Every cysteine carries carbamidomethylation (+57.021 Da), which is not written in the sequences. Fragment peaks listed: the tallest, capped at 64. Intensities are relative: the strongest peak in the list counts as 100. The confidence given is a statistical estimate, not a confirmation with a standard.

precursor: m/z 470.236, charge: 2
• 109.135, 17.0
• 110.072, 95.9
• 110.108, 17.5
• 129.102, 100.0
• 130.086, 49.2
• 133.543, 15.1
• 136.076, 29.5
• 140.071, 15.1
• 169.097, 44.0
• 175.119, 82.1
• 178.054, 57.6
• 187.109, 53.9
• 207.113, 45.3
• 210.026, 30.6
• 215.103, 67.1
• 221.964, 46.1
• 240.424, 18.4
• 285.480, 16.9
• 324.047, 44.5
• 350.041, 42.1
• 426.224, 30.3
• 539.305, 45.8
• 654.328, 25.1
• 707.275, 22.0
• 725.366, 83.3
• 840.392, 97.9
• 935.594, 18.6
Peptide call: VDADLNHR
Estimated confidence: 0.99
PTMs: none; Chemical formula: C38H62N14O14; Intensity explained: 48%; Backbone bonds with an ion: 6 of 7; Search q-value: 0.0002; Neutral mass: 938.457 Da
Peaks accounted for:
y1	175.119
y3	426.224
y4	539.305
y5	654.328
y6	725.366
y7	840.392
b2	215.103
a2	187.109
imm(H)	110.072

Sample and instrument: Cleavage enzyme: trypsin. Recorded on Orbitrap Fusion. Processing: isotope clusters collapsed and converted to charge 1; other peaks left as measured.